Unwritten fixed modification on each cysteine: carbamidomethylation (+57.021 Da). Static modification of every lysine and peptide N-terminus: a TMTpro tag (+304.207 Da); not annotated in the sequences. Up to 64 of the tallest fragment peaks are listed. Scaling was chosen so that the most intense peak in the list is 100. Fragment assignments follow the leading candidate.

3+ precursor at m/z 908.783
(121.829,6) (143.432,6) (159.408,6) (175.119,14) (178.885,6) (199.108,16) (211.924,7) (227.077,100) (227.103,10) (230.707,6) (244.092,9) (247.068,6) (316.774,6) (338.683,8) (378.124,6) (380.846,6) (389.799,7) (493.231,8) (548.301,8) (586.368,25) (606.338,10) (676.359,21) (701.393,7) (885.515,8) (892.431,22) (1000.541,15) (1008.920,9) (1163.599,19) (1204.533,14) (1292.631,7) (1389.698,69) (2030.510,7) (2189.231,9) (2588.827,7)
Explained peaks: y1 at 175.119, y5 at 586.368, y6 at 701.393, y8 at 885.515, y9 at 1000.541, y10 at 1163.599, y12 at 1389.698, b2 at 548.301, b3 at 676.359, b5 at 892.431, b8-H2O at 1204.533, int(PE-CO) at 199.108, int(PE) at 227.103, int(DQ) at 244.092
Ranked matches: {"ENQTDQDSLPEYDALDAIVQR": "99%"}
Formula: C109[13C]7H183N29[15N]2O44; Calculated monoisotopic mass: 2723.3211 Da; Share of listed intensity explained: 52%; Bond coverage: 10 of 20; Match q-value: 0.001; Neutral mass: 2723.327 Da; Order taken from the database: E1-N2, T4-D5, Q6-L9, P10-E11, A14-L15, A17-Q20

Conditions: Digestion was done with trypsin. MS/MS acquired on Orbitrap Exploris 480. The software merged each recognised isotope cluster into one peak at charge 1.